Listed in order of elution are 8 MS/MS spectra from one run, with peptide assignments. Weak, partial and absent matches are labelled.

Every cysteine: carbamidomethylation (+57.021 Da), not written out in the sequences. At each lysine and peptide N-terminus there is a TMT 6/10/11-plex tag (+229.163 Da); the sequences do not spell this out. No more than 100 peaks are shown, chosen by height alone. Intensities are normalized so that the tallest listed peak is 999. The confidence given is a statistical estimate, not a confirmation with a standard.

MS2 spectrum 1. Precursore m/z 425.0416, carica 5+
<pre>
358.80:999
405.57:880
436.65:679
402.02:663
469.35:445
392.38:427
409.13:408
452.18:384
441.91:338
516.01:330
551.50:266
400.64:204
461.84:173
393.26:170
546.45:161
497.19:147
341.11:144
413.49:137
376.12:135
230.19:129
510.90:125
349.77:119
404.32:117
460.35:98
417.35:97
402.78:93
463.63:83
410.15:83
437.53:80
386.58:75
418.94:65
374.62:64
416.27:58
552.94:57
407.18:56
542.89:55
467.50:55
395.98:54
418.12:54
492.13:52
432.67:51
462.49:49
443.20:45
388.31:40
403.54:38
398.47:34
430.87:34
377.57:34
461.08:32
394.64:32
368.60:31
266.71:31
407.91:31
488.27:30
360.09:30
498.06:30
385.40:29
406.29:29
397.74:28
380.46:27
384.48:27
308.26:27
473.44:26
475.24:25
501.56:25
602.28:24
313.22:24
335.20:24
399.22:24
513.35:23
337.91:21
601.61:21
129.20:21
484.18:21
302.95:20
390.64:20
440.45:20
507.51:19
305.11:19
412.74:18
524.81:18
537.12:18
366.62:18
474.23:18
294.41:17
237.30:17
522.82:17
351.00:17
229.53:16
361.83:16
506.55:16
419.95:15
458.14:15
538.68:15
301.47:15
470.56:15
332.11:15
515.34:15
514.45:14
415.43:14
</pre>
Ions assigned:
mz,ion
376.12,y1 +K
510.90,y6++
341.11,y6+++
546.45,y7++ +A
452.18,b4++
516.01,b5++ +Q
551.50,b6++ +A
461.84,y6-H3PO4++
358.80,y4++ or y7-H2O+++
469.35,b8+++ or b9-H3PO4+++
405.57,p-H3PO4^5
Proposed peptide: KSEVQAHS[Phospho]PSRK
Confidence: 98%
Precursor error: +0.2 ppm
Explained intensity: 40%
From protein: Microtubule-associated protein 2 (Map2, P20357)
Location: 1478-1489
Order taken from the database: K1-V4, H7-R11

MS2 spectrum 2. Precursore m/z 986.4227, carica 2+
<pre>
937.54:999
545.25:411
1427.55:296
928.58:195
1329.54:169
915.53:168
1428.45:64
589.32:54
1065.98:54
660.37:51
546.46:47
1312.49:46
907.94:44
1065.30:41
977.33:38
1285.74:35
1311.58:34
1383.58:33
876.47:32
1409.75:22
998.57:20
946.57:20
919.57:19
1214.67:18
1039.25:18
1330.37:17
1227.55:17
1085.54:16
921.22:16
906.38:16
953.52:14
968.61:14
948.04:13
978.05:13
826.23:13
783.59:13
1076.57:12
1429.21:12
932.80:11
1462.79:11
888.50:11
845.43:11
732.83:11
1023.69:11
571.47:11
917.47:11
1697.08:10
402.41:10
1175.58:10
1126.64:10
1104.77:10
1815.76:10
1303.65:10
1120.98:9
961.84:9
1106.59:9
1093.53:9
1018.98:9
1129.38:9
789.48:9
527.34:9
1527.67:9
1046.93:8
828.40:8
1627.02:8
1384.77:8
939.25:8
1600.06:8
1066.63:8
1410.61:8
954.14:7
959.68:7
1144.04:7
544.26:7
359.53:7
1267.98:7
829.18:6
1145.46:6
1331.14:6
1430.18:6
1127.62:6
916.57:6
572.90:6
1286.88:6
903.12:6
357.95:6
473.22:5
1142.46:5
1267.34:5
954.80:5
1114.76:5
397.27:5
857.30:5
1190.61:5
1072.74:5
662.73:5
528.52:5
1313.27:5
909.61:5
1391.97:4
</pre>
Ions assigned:
mz,ion
589.32,y5
660.37,y6 +A
876.47,y8 +SE
1427.55,y13
545.25,b3 +EAD
1383.58,b11
1175.58,y11-H3PO4
1329.54,y13-H3PO4
1409.75,y13-H2O
1085.54,b9-H3PO4
1285.74,b11-H3PO4
937.54,p-H3PO4++
977.33,p-H2O++
1286.88,b11-H3PO4 13C
1330.37,y13-H3PO4 13C
1384.77,b11 13C
1428.45,y13 13C
Proposed peptide: EADPGET[Phospho]SSEAPSETR
Confidence: 50%
Other contenders: EADPGETS[Phospho]SEAPSETR (45%)
Localization is not certain.

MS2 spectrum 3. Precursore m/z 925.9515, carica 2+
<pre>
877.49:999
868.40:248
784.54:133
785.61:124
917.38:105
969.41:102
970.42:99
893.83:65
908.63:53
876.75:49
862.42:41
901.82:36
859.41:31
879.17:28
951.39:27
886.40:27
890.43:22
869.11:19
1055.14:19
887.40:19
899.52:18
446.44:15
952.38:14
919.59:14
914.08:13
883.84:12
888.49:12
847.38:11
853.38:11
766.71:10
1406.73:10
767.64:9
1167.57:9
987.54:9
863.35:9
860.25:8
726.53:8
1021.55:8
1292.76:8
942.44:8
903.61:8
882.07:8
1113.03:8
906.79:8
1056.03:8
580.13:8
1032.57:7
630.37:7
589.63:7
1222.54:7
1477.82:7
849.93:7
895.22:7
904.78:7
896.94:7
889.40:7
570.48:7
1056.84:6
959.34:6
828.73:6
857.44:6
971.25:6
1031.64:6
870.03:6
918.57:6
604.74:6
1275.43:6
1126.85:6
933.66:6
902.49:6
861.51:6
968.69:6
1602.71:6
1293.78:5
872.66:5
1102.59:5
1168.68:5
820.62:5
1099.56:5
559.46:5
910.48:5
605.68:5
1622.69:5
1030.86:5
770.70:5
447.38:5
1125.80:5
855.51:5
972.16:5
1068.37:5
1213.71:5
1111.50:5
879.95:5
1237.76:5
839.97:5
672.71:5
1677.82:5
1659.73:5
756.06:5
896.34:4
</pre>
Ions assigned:
mz,ion
784.54,y8
951.39,y9 +S[Phospho]
969.41,b8-H3PO4
952.38,y9 13C
Proposed peptide: GSHSQSSS[Phospho]PGALTLGR
Confidence: 55%
Other contenders: another sequence or form (45%)

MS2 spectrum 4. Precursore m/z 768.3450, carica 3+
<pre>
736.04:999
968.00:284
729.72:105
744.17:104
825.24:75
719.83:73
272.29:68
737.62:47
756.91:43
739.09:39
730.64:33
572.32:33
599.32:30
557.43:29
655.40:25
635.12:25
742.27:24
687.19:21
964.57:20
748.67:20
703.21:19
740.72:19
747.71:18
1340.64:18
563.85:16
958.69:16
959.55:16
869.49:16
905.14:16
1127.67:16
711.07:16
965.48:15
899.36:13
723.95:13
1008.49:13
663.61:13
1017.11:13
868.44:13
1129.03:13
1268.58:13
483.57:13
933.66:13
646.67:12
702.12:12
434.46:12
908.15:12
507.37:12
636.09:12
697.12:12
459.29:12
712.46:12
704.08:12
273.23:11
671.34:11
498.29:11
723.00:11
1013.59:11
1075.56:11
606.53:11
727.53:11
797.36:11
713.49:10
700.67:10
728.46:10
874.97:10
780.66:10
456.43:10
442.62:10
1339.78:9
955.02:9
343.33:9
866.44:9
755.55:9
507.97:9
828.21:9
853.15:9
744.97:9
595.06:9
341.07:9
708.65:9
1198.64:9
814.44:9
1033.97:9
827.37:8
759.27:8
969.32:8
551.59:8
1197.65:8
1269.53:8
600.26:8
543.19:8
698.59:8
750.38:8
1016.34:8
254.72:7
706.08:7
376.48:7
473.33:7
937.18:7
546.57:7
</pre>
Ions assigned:
mz,ion
272.29,y2 +PR
655.40,y5 +SES[Phospho]
964.57,y8 +HGD
572.32,b3 +NNN
599.32,b9++
635.12,b10++ +A
739.09,b12++ +AH
825.24,b14++ +GD
557.43,y5-H3PO4
729.72,y7-H3PO4 or b12-H2O++
736.04,p-H3PO4+++
965.48,y8 13C
Proposed peptide: NNNPQSELAAAHGDSES[Phospho]PR
Confidence: 90%
Other contenders: NNNPQSELAAAHGDS[Phospho]ESPR (5%)
Localization is not certain.
Precursor error: -2.0 ppm
Explained intensity: 49%
From protein: Sorbin and SH3 domain-containing protein 1 (Sorbs1, Q62417)
Location: 953-971
Order taken from the database: N1-N3, P4-A9, G13-D14, S15-S17, P18-R19

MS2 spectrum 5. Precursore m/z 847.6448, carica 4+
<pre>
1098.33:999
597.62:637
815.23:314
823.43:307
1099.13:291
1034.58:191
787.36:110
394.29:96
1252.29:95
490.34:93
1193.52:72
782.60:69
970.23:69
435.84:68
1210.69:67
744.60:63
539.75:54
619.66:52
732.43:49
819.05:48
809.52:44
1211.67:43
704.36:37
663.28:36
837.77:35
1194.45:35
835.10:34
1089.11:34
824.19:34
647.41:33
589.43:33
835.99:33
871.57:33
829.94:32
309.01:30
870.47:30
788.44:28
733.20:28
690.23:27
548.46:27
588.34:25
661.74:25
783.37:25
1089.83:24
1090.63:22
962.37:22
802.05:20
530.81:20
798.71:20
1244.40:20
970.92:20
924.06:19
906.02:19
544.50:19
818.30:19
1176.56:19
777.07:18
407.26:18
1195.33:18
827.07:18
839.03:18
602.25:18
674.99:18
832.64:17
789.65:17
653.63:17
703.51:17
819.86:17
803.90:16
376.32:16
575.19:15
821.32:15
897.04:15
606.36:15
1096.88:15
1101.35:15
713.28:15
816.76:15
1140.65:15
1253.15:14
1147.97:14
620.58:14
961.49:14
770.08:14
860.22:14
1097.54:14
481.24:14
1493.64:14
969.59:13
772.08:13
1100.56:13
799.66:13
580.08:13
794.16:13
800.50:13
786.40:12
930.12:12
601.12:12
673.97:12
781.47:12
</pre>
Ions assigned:
mz,ion
490.34,y2 +NK
690.23,y4 +AE
787.36,y5 +P
394.29,y5++
1193.52,y8 +PQT[Phospho]
597.62,y8++
588.34,b3 +MQV
970.23,b14++
1098.33,b16++ +QQ
1210.69,b18++ +PQ
870.47,y6-H3PO4
435.84,y6-H3PO4++
548.46,y8-H3PO4++
1089.11,b16-H2O++
1252.29,b19-H3PO4++
823.43,p-H3PO4++++
788.44,y5 13C
1194.45,y8 13C
Proposed peptide: MQVDQEEPHTEEQQQQPQT[Phospho]PAENK
Confidence: 99%
Precursor error: +0.3 ppm
Explained intensity: 52%
From protein: Heat shock 70 kDa protein 4 (Hspa4, Q61316)
Location: 522-545
Order taken from the database: M1-V3, D4-Q14, P17-Q18, A21-E22, N23-K24

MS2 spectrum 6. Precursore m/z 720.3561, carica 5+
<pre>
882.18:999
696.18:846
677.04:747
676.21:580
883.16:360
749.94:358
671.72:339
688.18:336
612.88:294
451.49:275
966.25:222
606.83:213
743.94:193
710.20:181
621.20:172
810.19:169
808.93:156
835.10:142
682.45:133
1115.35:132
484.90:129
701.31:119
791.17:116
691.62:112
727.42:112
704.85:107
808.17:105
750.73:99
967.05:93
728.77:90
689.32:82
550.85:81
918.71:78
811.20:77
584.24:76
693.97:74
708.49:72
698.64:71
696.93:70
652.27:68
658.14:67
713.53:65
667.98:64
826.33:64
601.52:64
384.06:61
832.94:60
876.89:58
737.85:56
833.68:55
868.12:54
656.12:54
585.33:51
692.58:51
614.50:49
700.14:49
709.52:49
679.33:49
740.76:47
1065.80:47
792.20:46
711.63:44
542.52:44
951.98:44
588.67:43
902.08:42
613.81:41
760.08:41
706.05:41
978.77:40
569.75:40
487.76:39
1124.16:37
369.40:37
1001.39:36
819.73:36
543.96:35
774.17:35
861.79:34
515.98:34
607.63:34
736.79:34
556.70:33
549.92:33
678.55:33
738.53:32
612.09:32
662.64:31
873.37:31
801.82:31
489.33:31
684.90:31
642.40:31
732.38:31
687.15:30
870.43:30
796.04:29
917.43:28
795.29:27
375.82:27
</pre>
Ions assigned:
mz,ion
642.40,y6
810.19,y8 +PA
791.17,y13++
612.88,y16+++ +PAS
882.18,b15++
966.25,b17++ +PA
832.94,b15-H3PO4++
811.20,y8 13C
Proposed peptide: SLEPS[Phospho]ENVHGAGGAFPASQTPSKPASADGHR
Confidence: 70%
Other contenders: S[Phospho]LEPSENVHGAGGAFPASQTPSKPASADGHR (20%)
Localization is not certain.
From protein: Proto-oncogene tyrosine-protein kinase Src (Src, P05480)
Location: 17-47

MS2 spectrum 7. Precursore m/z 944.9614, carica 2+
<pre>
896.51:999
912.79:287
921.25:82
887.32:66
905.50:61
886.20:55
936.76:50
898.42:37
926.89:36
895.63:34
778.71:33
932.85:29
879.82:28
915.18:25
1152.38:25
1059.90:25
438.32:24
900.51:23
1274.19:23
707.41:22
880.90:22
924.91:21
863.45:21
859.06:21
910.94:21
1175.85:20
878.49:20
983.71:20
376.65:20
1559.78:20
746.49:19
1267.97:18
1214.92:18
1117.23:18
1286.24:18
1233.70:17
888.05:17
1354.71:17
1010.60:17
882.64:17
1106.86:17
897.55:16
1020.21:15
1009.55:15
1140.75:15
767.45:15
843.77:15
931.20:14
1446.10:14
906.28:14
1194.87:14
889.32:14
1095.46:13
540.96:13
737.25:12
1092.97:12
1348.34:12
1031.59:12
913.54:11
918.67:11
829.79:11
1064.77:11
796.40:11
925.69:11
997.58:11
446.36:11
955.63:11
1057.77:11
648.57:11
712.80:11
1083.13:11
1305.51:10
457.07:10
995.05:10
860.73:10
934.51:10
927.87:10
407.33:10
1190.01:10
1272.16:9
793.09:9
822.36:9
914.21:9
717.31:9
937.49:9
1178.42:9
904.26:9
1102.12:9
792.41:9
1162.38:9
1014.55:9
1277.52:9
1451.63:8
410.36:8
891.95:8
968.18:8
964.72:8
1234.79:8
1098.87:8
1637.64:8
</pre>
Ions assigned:
mz,ion
438.32,b2 +AH
863.45,b6
707.41,a5
Proposed peptide: AHPLSQS[Phospho]FSSYSIR
Confidence: 60%
Other contenders: AHPLS[Phospho]QSFSSYSIR (10%); AHPLSQSFS[Phospho]SYSIR (5%); another sequence or form (25%)
Localization is not certain.

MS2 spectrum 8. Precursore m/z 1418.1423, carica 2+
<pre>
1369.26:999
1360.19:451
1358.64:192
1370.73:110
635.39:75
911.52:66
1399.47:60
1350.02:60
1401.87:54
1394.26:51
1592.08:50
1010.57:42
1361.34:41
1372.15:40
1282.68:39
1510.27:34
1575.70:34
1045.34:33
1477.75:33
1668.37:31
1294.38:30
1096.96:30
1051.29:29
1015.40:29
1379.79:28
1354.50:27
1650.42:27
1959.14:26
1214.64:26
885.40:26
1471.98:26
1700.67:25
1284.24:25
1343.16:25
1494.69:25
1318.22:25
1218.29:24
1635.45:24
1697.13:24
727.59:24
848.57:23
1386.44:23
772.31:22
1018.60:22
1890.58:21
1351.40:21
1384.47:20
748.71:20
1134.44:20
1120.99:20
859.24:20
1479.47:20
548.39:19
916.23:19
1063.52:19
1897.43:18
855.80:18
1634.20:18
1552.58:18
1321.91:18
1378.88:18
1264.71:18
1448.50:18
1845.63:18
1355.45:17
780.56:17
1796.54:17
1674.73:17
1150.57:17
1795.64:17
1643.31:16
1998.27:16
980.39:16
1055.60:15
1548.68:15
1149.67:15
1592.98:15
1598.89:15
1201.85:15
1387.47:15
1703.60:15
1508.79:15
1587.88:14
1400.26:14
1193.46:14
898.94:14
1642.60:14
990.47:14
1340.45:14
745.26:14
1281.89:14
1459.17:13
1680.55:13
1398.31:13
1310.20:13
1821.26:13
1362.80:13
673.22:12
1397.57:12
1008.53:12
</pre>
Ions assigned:
mz,ion
635.39,y5
911.52,y7 +LY
1010.57,y8 +V
1358.64,y11 +NPH
1477.75,b12
1063.52,b8-H3PO4
1150.57,b9-H3PO4
1264.71,b11-H3PO4
1379.79,b12-H3PO4
1369.26,p-H3PO4++
Proposed peptide: NVTES[Phospho]SSFSGGDNPHVLYSPEFR
Confidence: 30%
Other contenders: NVTESS[Phospho]SFSGGDNPHVLYSPEFR (30%); NVTESSS[Phospho]FSGGDNPHVLYSPEFR (25%); NVTESSSFS[Phospho]GGDNPHVLYSPEFR (5%)
Localization is not certain.
From protein: Myelin-associated glycoprotein (Mag, P20917)
Location: 541-563

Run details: The sample was obtained from Mus musculus. The proteins underwent trypsin digestion. Which instrument and fragmentation? Orbitrap Fusion and CID. Fragment m/z values are accurate only to about 0.5.